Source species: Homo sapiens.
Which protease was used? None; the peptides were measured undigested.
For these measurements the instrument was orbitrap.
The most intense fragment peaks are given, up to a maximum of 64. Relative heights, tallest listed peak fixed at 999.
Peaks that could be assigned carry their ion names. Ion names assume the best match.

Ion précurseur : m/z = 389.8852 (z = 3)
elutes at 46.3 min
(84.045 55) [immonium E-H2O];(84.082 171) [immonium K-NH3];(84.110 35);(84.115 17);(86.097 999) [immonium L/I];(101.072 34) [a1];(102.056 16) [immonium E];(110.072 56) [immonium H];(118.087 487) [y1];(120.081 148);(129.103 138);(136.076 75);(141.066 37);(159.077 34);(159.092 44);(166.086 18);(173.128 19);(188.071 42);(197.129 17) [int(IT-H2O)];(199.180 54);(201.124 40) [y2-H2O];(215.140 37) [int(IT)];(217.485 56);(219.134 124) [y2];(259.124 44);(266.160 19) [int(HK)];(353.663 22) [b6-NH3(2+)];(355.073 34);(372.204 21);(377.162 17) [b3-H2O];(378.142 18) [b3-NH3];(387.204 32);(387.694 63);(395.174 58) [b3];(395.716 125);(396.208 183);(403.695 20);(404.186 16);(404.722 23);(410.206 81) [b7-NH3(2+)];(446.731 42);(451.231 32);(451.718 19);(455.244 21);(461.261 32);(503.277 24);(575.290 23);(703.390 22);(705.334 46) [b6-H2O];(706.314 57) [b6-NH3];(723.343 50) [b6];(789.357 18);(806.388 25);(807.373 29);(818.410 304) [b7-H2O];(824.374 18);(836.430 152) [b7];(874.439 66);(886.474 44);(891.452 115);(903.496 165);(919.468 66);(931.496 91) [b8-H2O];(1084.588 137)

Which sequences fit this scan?
QEHKAEIITV (99%)

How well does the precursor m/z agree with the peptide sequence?
m/z (calc) = 389.8838; error = +3.6 ppm.

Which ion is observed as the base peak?
The peak at m/z 86.097 belongs to immonium L/I, i.e. the immonium ion of leucine or isoleucine.

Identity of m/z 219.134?
At m/z 219.134: y2, corresponding to the last 2 residues (TV), charge 1+.

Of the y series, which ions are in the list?
y1 and y2.